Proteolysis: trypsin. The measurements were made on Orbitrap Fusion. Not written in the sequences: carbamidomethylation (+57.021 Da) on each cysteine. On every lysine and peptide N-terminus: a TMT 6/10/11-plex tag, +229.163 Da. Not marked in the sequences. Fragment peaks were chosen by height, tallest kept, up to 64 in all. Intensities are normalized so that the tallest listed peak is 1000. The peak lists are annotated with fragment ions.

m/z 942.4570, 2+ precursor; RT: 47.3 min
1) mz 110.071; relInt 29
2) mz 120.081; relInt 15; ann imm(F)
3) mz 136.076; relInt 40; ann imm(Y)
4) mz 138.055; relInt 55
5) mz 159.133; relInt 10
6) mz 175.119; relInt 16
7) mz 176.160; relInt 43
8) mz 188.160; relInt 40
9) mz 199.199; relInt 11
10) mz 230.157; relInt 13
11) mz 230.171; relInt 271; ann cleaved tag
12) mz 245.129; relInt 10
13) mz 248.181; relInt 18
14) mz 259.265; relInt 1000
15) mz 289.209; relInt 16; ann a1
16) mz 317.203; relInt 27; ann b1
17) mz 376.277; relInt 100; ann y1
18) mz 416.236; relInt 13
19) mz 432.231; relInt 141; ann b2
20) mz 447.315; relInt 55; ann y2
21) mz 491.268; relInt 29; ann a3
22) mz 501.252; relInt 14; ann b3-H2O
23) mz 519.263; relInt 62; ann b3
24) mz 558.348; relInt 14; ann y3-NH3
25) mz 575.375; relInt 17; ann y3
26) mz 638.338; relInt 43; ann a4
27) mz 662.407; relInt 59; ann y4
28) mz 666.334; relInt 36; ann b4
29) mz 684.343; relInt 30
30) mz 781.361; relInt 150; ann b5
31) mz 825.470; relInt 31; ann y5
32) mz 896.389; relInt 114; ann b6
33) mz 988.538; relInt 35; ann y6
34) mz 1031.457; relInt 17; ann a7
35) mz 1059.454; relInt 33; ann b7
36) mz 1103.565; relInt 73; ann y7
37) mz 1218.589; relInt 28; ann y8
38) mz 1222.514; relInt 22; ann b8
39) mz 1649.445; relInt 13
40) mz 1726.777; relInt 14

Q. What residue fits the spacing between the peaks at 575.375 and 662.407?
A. For a gap of 87.032, the match is serine (S), with residue mass 87.032.

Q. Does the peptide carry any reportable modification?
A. The answer is yes: deamidation on N5.

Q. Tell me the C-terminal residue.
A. Lysine (K).

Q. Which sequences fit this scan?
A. SDSFN[+0.9840]DYYSQAK [near certain]

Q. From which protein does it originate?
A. Catalase-2 (katE, P42234), residues 446 to 457.

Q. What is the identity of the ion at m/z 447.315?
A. The ion at m/z 447.315 is y2, corresponding to the last 2 residues (AK), charge 1+.